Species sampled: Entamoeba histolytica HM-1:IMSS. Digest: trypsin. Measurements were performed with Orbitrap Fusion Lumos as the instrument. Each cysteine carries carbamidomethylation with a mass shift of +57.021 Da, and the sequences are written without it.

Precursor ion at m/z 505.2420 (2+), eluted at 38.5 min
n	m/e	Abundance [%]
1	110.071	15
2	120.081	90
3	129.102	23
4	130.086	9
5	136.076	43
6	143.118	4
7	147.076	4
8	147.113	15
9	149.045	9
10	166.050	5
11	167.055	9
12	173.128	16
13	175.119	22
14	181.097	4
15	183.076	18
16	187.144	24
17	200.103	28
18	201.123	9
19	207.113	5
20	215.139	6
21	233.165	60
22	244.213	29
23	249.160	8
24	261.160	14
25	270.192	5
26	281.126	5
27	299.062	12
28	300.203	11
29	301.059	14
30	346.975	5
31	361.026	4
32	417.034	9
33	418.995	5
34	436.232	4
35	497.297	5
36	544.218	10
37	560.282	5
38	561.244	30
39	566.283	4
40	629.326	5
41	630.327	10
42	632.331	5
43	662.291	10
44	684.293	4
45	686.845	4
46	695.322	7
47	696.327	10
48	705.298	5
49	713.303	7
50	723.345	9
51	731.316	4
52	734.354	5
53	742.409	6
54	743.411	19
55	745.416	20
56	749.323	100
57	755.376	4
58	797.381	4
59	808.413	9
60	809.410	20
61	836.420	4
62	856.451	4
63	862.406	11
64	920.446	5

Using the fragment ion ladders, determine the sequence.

Precursor m/z = 505.2420, charge = 2+, neutral mass = 1008.469 Da.

y series, reading in from the C-terminus, initial value water plus a proton (19.018):
y1 175.119: +156.101 = R
y 561.244: +386.125 = residues left unassigned
y 662.291: +101.047 = T
y 749.323: +87.032 = S
y 862.406: +113.083 = L/I
Remaining mass between the last y ion and MH+: 147.07 = F

From these steps alone: FLST[386.125 Da]R. L stands for leucine or isoleucine, which have the same mass.

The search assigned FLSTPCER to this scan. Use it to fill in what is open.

- PC[+57.0215]E: calculated 386.126, observed 386.125
The whole peptide comes to 1008.470 Da, against 1008.469 measured.

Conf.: 0.99
Peak assignments:
ion	m/z
y(6)	749.323
immonium F	120.081
a(2)	233.165
y(4)	561.244
y(1)	175.119
LS-28 internal	173.128
b(2)	261.160
y(7)	862.406
y(5)	662.291
y(4)-17	544.218
LS internal	201.123
y(4)^2	281.126
y(6)-18	731.316